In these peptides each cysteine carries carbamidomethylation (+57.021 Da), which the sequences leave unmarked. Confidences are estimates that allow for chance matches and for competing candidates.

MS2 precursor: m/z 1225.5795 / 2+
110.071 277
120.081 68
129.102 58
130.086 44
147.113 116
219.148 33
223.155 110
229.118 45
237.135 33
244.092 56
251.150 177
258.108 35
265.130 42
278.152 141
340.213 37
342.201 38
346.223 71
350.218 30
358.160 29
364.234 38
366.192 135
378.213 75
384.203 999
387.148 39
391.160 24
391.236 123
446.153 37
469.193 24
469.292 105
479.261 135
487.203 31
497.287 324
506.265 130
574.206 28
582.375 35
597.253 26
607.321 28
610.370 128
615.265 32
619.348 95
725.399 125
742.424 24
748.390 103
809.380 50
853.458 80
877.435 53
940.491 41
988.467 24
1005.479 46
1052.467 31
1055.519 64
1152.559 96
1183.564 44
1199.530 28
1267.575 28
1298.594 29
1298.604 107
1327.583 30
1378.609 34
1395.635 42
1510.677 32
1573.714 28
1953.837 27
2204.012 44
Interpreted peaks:
  110.071 Imm-H
  120.081 Imm-F
  129.102 y1-H2O
  130.086 y1-NH3
  147.113 y1
  219.148 a2
  223.155 int. HL-CO
  229.118 int. LD
  237.135 int. VH
  244.092 int. DQ
  251.150 int. HL
  258.108 int. QE
  278.152 y2
  342.201 int. LLD
  350.218 int. VHL
  358.160 int. ELD
  364.234 int. HLL
  366.192 b3-H2O
  384.203 b3
  387.148 int. QEE
  391.160 int. QDF
  391.236 y3
  446.153 int. DQSD
  469.292 a4
  479.261 int. HLLD
  487.203 int. EELD
  497.287 b4
  506.265 y4
  582.375 a5
  610.370 b5
  619.348 y5
  725.399 b6
  748.390 y6
  853.458 b7
  877.435 y7
  940.491 b8
  988.467 y8-NH3
  1005.479 y8
  1055.519 b9
  1152.559 y9
  1183.564 b10
  1267.575 y10
  1298.604 b11
  1378.609 y11-NH3
  1395.635 y11
  1510.677 y12
  1573.714 b13
  2204.012 y18
Assignment: FVHLLDQSDQDFQEELDLMK - 0.99
Calculated monoisotopic mass: 2449.1471 Da
Mass error: -1.1 ppm
Explained intensity: 89%
Bond coverage: 18 of 19
Measured neutral mass: 2449.144 Da

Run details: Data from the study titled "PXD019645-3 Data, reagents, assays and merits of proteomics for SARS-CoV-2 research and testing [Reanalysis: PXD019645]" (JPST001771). Sample details: material: cells. For digestion, trypsin was used. The data come from Orbitrap Fusion Lumos.